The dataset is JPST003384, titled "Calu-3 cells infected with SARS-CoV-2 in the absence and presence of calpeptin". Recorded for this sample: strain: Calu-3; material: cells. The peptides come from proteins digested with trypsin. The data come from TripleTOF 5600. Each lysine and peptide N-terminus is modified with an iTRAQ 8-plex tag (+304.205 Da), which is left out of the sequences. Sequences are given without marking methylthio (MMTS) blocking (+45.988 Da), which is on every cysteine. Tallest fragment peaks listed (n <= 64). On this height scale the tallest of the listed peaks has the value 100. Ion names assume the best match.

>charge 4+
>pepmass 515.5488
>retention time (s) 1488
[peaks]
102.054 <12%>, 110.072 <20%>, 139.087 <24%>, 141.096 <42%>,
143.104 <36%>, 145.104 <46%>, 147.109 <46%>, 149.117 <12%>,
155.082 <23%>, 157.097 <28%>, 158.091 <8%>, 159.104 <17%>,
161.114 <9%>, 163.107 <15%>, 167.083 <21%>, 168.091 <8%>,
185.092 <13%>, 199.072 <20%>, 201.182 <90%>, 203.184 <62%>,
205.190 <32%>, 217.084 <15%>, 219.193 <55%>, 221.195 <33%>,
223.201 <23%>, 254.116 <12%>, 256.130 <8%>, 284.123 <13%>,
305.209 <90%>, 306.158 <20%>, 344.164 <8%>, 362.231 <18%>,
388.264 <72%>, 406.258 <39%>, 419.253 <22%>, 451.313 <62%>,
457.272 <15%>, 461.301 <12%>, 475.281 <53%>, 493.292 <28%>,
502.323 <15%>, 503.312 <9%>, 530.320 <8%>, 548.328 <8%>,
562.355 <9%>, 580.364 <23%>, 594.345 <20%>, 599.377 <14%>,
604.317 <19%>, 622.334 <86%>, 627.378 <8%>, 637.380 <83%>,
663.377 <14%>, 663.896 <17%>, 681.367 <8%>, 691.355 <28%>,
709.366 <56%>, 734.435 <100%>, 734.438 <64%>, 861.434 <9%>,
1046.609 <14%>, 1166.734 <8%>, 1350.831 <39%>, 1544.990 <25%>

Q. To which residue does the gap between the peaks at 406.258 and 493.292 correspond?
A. The peaks are 87.034 apart, matching serine (S) with residue mass 87.032.

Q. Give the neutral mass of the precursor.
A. 2058.166 Da, calculated as (m/z − 1.00728) × 4.

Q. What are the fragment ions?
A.
451.313 → y1
580.364 → y2
637.380 → y3
734.435 → y4
1166.734 → y5
627.378 → y6^2+
1350.831 → y7
406.258 → b1
493.292 → b2
622.334 → b3
709.366 → b4
663.377 → b7^2+
562.355 → y2-H2O
475.281 → b2-H2O
604.317 → b3-H2O
691.355 → b4-H2O
594.345 → a3
681.367 → a4
284.123 → PGE internal
102.054 → imm. E
305.209 → tag ion

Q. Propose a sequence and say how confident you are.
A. TSESPSKPGEK (near certain)

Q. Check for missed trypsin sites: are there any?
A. No missed sites.

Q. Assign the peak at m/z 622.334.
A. The ion at m/z 622.334 is b3, corresponding to the first 3 residues (TSE), charge 1+.

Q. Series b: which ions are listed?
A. b1, b2, b3, b4 and b7.